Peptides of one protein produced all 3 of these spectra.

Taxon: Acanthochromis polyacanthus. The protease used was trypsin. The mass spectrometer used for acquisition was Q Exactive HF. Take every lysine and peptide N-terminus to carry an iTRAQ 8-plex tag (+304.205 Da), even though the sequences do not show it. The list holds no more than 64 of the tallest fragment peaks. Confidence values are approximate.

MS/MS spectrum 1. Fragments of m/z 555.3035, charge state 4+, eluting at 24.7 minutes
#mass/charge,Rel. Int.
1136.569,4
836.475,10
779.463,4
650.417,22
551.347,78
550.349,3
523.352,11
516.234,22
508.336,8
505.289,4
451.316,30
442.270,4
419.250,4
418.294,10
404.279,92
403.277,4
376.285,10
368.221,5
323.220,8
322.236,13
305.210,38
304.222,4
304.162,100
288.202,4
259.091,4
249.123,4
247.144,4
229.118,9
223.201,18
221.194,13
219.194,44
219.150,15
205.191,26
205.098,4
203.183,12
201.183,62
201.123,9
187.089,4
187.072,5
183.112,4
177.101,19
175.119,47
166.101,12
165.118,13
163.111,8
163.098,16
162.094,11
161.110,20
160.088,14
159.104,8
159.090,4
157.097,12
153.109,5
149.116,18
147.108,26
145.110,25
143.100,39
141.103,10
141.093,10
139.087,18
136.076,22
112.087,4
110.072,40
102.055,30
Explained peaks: immonium E (102.055) | immonium R-17 (112.087) | y_1 (175.119) | y_2 (304.162) | cleaved tag (305.210) | a_1 (376.285) | b_1 (404.279) | y_4 (516.234) | a_2 (523.352) | b_2 (551.347) | b_3 (650.417) | b_4 (779.463) | b_5 (836.475)
ID: VFVEGFETGKPDER [99%]

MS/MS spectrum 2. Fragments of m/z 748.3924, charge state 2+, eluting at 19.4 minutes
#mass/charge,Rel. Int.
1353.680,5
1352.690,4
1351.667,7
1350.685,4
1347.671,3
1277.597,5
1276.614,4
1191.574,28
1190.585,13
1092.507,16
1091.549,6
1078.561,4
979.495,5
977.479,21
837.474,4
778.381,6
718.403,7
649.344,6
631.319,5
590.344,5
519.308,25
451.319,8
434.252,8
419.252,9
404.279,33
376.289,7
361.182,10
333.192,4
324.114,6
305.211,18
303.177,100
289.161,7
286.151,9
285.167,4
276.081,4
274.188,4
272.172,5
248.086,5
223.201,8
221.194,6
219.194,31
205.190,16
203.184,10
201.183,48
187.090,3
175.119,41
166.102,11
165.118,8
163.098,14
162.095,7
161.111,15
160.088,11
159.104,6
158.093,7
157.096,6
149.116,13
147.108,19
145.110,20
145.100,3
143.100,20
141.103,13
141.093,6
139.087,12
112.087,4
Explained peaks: immonium R-17 (112.087) | y_1-17 (158.093) | y_1 (175.119) | y_2-18 (285.167) | y_2-17 (286.151) | y_2 (303.177) | cleaved tag (305.211) | a_1 (376.289) | b_1 (404.279) | b_2 (519.308) | b_3 (590.344) | y_6 (631.319) | b_4 (718.403) | y_7 (778.381) | y_9 (977.479) | y_10 (1092.507)
ID: VDAQFGGVDQR [99%]

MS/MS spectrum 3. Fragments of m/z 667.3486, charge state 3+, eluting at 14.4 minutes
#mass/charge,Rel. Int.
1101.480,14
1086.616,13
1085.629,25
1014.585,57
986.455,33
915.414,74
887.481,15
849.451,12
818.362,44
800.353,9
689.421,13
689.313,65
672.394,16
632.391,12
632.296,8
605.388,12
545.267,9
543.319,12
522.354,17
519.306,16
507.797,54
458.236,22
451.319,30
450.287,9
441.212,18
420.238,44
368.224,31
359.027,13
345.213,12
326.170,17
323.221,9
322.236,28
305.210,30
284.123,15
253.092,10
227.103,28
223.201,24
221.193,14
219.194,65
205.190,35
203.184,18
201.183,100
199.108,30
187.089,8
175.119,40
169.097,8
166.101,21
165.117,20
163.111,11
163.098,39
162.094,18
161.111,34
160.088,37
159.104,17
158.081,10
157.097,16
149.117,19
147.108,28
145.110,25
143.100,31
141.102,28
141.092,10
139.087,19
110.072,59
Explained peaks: y_1 (175.119) | int DAP (284.123) | cleaved tag (305.210) | int VEP (326.170) | b_3^2 (345.213) | y_4-17 (441.212) | b_5^2 (450.287) | y_4 (458.236) | b_6^2 (507.797) | b_7^2 (543.319) | y_5 (545.267) | y_6 (632.296) | b_3-17 (672.394) | y_7 (689.313) | b_3 (689.421) | y_8-18 (800.353) | y_8 (818.362) | y_9 (915.414) | y_10 (986.455) | b_6 (1014.585) | b_7 (1085.629) | y_11 (1101.480)
ID: RVEPLDAPEGSSPGER [99%]

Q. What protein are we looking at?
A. Tyrosine--tRNA ligase (A0A3Q1FK66).

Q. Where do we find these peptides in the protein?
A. VDAQFGGVDQR (179-189), RVEPLDAPEGSSPGER (456-471), VFVEGFETGKPDER (472-485).

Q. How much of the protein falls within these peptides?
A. Of the 533 residues in the protein, the peptides cover 41, or 8%.